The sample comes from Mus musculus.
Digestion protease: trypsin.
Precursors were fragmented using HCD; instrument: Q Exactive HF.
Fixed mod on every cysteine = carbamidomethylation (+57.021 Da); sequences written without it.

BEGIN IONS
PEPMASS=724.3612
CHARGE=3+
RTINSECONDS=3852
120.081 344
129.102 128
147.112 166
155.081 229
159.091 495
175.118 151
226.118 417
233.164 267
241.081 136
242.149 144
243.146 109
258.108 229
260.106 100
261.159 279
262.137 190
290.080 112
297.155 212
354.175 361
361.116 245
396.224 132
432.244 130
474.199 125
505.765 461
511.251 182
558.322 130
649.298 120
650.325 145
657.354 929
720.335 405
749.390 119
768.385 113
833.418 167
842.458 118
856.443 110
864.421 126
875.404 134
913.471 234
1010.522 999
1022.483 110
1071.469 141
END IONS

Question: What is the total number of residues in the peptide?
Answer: 20 residues long.

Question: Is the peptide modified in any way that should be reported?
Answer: No, there is none to report.

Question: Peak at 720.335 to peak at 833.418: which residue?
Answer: The gap comes to 113.083. The residue that fits is leucine or isoleucine (L/I), residue mass 113.084.

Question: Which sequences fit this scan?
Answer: LFVCEALQEAPGAQPQAVDK
Estimated confidence: 0.99

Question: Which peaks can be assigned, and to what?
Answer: 147.112 is y1; 262.137 is y2; 432.244 is y4; 657.354 is y6; 856.443 is y8; 913.471 is y9; 1010.522 is y10; 505.765 is y10²⁺; 261.159 is b2; 649.298 is b5; 720.335 is b6; 833.418 is b7; 129.102 is y1-H2O; 768.385 is y7-NH3; 243.146 is b2-H2O; 233.164 is a2; 155.081 is int. PG; 226.118 is int. QP; 242.149 is int. LQ; 258.108 is int. QE; 260.106 is int. VC; 290.080 is int. CE; 297.155 is int. AQP; 354.175 is int. QPQ; 361.116 is int. CEA; 396.224 is int. PQAV; 474.199 is int. CEAL; 511.251 is int. PQAVD; 120.081 is imm. F

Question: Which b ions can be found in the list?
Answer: b2, b5, b6 and b7.

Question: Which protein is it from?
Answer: Intraflagellar transport protein 140 homolog (Ift140, E9PY46), residues 660 to 679.